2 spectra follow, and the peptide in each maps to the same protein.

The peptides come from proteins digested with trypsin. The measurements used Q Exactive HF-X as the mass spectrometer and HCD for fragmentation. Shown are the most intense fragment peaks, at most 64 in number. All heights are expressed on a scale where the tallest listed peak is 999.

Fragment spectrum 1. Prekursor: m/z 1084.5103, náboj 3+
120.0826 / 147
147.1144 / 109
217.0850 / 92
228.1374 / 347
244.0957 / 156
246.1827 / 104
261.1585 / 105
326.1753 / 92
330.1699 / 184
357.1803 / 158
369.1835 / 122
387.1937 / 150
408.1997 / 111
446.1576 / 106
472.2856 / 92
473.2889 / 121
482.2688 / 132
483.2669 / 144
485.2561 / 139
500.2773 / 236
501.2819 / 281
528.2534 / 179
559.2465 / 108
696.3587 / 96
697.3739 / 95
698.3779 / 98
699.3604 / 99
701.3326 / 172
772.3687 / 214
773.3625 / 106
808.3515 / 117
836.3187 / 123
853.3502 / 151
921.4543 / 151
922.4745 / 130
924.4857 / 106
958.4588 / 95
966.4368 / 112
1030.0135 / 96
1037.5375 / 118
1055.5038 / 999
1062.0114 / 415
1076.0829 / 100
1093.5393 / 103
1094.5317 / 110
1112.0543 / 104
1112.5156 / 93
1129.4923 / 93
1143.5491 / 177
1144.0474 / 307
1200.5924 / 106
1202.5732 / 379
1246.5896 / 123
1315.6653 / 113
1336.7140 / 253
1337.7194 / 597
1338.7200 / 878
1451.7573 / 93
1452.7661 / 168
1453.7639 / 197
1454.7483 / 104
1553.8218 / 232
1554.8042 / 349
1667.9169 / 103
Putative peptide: INESDMYLYPDLSTFM[Oxidation]IFPWATDSHGGK
Reliability: near certain
Next best: none close
Fragment ions:
  120.08 imm. F
  147.11 y1
  228.14 b2
  261.16 y3
  326.18 int(PDL)
  357.18 b3
  408.20 int(MYL)
  446.16 int(NESD)
  485.26 y5
  528.25 y10++
  559.25 b5
  701.33 y7
  772.37 y8
  836.32 b7-NH3
  853.35 b7
  958.46 y9
  966.44 b8
  1030.01 y19-CH4SO++
  1055.50 y10
  1062.01 y19++
  1129.49 b9
  1143.55 y20++
  1144.05 y20++ iso1
  1202.57 y11
  1315.67 y12

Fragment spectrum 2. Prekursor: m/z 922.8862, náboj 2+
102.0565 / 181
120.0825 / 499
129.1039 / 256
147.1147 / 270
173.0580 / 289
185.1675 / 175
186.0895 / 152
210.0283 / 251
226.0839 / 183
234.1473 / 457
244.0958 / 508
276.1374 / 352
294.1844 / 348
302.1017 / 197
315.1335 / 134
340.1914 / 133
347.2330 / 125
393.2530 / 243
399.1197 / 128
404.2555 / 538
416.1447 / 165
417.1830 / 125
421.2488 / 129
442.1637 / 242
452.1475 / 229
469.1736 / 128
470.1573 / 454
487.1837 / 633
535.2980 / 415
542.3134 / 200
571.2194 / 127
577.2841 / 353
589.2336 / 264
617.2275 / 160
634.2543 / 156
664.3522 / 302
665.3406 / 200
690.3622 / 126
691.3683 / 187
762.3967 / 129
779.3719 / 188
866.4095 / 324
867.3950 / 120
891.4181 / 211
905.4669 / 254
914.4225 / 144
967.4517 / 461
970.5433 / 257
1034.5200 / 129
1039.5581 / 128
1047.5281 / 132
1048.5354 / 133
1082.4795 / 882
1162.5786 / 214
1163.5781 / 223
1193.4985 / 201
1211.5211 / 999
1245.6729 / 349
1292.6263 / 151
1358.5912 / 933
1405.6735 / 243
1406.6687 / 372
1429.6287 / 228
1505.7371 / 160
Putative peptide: GDENAFEDTSDEMGLSK
Reliability: near certain
Next best: none close
Fragment ions:
  102.06 imm. E
  120.08 imm. F
  129.10 y1-H2O
  147.11 y1
  173.06 b2
  186.09 int(NA)
  226.08 int(EN-H2O)
  234.15 y2
  244.10 int(EN)
  302.10 b3
  315.13 int(ENA)
  347.23 y3
  399.12 b4-NH3
  404.26 y4
  416.14 b4
  469.17 b5-H2O
  470.16 b5-NH3
  487.18 b5
  535.30 y5
  617.23 b6-NH3
  634.25 b6
  779.37 y7
  866.41 y8
  967.45 y9
  1082.48 y10
  1211.52 y11
  1358.59 y12
  1429.63 y13

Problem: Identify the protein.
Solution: Glutamine synthetase (glnA, A0AB35FXQ4, Leuconostoc gelidum).

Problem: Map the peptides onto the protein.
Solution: INESDMYLYPDLSTFMIFPWATDSHGGK (65-92), GDENAFEDTSDEMGLSK (257-273).

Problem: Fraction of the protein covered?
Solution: The peptides cover 45 of the 448 residues, i.e. 10%.